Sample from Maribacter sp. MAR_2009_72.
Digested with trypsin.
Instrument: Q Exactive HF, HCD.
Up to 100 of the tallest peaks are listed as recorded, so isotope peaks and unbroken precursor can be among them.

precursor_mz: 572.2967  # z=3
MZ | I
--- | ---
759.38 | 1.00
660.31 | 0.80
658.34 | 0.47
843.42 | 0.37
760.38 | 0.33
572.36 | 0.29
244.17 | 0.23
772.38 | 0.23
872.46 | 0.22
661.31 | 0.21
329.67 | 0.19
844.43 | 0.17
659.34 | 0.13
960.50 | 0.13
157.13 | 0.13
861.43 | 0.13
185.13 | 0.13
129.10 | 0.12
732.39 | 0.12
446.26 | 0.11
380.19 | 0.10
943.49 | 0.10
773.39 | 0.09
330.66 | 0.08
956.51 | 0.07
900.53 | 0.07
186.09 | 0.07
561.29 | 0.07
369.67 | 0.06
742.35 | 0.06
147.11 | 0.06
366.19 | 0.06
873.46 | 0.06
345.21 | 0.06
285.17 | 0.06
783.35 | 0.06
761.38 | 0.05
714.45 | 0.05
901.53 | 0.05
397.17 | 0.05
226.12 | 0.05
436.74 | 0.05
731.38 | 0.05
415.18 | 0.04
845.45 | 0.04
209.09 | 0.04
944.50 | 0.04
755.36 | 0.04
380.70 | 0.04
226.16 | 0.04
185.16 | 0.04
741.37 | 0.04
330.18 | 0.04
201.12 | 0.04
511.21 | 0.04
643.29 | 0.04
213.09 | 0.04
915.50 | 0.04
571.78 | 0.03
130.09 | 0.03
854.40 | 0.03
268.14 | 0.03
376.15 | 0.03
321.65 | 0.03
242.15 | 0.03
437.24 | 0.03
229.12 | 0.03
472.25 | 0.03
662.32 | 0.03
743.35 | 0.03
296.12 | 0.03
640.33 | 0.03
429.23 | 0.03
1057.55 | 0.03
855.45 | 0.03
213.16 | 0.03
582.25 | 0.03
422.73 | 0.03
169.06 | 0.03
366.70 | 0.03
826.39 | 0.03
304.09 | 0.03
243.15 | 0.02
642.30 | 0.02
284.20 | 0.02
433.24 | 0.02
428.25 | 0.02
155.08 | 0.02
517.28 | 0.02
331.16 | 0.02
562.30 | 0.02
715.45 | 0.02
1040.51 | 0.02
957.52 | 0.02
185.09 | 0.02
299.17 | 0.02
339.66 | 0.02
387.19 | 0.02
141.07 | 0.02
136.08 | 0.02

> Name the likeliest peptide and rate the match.
QRPYDVIANPDTTPK (almost certain)

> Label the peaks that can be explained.
| m/z | ion |
|---|---|
| 147.11 | y1 |
| 244.17 | y2 |
| 345.21 | y3 |
| 446.26 | y4 |
| 561.29 | y5 |
| 658.34 | y6 |
| 329.67 | y6++ |
| 772.38 | y7 |
| 843.42 | y8 |
| 956.51 | y9 |
| 285.17 | b2 |
| 660.31 | b5 |
| 330.66 | b5++ |
| 759.38 | b6 |
| 380.19 | b6++ |
| 872.46 | b7 |
| 436.74 | b7++ |
| 943.49 | b8 |
| 472.25 | b8++ |
| 1057.55 | b9 |
| 129.10 | y1-H2O |
| 130.09 | y1-NH3 |
| 226.16 | y2-H2O |
| 428.25 | y4-H2O |
| 640.33 | y6-H2O |
| 755.36 | y7-NH3 |
| 826.39 | y8-NH3 |
| 268.14 | b2-NH3 |
| 642.30 | b5-H2O |
| 643.29 | b5-NH3 |
| 321.65 | b5-H2O++ |
| 741.37 | b6-H2O |
| 742.35 | b6-NH3 |
| 1040.51 | b9-NH3 |
| 731.38 | a6 |
| 915.50 | a8 |
| 157.13 | IA-CO internal |
| 185.09 | PD-CO internal |
| 185.13 | IA internal |
| 185.16 | VI-CO internal |
| 186.09 | AN internal |
| 213.09 | PD internal |
| 213.16 | VI internal |
| 284.20 | VIA internal |
| 299.17 | IAN internal |
| 415.18 | PDTT internal |
| 659.34 | PYDVIA internal |
| 136.08 | Imm-Y |
| 330.18 | y6++ 13C |
| 331.16 | b5++ 13C |
| 380.70 | b6++ 13C |
| 437.24 | b7++ 13C |
| 562.30 | y5 13C |
| 661.31 | b5 13C |
| 662.32 | b5 13C2 |
| 743.35 | b6-NH3 13C |
| 760.38 | b6 13C |
| 761.38 | b6 13C2 |
| 773.39 | y7 13C |
| 844.43 | y8 13C |
| 873.46 | b7 13C |
| 944.50 | b8 13C |
| 957.52 | y9 13C |

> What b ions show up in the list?
b2, b5, b6, b7, b8 and b9.

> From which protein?
Na(+)-translocating NADH-quinone reductase subunit A (nqrA, A0ABY0U1D7, Maribacter dokdonensis), residues 134 to 148.